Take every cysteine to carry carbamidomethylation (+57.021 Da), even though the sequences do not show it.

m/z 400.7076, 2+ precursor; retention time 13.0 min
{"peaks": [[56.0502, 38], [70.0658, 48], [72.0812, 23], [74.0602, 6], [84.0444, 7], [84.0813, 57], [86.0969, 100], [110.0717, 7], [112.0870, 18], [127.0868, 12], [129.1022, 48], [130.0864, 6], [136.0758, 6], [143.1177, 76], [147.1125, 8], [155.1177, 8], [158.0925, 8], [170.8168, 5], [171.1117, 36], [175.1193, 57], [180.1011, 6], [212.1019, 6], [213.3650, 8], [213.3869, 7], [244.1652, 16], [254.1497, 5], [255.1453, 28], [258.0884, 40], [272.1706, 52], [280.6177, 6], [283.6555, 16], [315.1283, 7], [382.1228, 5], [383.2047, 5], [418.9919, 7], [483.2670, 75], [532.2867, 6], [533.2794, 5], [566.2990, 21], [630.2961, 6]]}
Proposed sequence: GLM(ox)PNPR
Assignment confidence: 95%
Other candidates: none
Modifications: oxidation on M3; Precursor mass error: -0.5 ppm; Intensity explained: 59%; Cleavages seen: 4 of 6; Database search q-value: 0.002; Precursor neutral mass: 799.401 Da
Matched peaks: immonium P 70.0658, immonium L/I 86.0969, immonium R-NH3 112.0870, a2 143.1177, y1-NH3 158.0925, b2 171.1117, y1 175.1193, PN internal 212.1019, b3-CH4SO 254.1497, y2-NH3 255.1453, y2 272.1706, y4 483.2670, y5-CH4SO 566.2990, y5 630.2961

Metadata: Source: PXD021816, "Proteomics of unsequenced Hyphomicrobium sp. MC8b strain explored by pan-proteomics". The sample was prepared from Hyphomicrobium sp. MC8b. Experimental condition: strain: MC8b; material: cells; medium: mineral minimal medium; time: exponential phase; genome: PRJEB40967. Proteolysis: trypsin. Instrument used: Q Exactive HF.